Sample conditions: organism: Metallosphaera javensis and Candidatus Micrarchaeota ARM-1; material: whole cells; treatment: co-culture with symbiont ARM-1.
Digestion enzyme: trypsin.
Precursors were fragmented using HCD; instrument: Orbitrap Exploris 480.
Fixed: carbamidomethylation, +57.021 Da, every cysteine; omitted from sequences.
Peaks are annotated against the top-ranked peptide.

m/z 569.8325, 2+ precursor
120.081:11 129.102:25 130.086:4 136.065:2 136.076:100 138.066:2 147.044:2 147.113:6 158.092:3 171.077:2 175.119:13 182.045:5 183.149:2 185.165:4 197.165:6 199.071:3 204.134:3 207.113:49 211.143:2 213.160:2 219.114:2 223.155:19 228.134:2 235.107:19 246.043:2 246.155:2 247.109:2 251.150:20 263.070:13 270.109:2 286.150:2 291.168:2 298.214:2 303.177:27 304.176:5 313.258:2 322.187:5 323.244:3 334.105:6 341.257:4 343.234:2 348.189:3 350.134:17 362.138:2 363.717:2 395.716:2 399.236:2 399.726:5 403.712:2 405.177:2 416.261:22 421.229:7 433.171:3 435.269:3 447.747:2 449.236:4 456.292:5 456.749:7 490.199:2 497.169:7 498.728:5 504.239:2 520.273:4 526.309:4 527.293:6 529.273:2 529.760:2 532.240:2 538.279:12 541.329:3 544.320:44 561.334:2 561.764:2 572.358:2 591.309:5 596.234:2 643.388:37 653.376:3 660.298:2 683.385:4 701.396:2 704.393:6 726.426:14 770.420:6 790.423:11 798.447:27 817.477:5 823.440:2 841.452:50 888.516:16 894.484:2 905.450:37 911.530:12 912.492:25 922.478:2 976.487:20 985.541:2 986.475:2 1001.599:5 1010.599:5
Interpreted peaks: 147.113 y1 +K | 204.134 y2 +G | 291.168 y3 +S | 348.189 y4 +G | 449.236 y5 +T | 520.273 y6 +A | 591.309 y7 +A | 704.393 y8 +L | 817.477 y9 +I | 888.516 y10 +A | 1001.599 y11 +L | 251.150 b2 +HL | 322.187 b3 +A | 435.269 b4 +I | 129.102 y1-H2O | 130.086 y1-NH3 | 304.176 b3-H2O | 223.155 a2
Call: HLAILAATGSGK - probable, 90%
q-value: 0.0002 | Stretches of unproven order: none
Probably mixed in: YADM(+15.99)VQIGAR/2 at m/z 570.28, with 175.119 y1 | 235.107 b2 | 246.155 y2 | 303.177 y3 | 350.134 b3 | 416.261 y4 | 497.169 b4 | 544.320 y5 | 596.234 b5 | 643.388 y6 | 790.423 y7 | 905.450 y8 | 976.487 y9